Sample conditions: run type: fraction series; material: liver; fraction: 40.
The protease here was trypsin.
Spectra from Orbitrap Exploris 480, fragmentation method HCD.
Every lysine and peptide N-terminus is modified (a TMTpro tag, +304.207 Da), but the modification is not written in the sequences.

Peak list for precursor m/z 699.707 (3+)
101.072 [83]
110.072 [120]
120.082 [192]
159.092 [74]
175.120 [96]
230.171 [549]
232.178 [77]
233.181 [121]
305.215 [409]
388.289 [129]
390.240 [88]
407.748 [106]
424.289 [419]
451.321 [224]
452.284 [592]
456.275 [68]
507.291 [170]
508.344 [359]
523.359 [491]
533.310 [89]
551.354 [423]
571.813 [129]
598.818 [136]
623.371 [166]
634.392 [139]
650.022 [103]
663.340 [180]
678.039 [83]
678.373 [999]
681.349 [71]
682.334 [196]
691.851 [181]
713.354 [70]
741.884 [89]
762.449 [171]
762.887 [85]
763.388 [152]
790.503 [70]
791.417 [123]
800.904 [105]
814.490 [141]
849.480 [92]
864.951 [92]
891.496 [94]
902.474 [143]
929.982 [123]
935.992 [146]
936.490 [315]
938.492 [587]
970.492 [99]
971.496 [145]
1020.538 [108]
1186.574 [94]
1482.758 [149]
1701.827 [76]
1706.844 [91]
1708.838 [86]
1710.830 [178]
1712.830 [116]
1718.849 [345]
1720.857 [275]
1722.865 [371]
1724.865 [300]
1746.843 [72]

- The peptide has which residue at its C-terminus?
  Lysine (K)

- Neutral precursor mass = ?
  The value is 2096.099 Da, the product of (m/z − 1.00728) and 3.

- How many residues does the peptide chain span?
  Length: 12 residues.

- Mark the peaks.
  y1 +K: 451.321
y2 +G: 508.344
y3 +D: 623.371
y4 2+ +R: 390.240
y6 2+ +FS: 507.291
y7 2+ +E: 571.813
b1 +F: 452.284
b2 +V: 551.354
y4-NH3: 762.449
y5-NH3: 849.480
y9-NH3 2+: 691.851
y10-CH4SO: 1482.758
b3-CH4SO: 634.392
b5-CH4SO: 891.496
b6-CH4SO: 1020.538
a1: 424.289
a2: 523.359
precursor-CH4SO 3+: 678.373
imm(Q): 101.072
imm(F): 120.082
intact tag: 305.215

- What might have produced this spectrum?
  FVM[+15.9949]QEEFSRDGK
How sure: 99%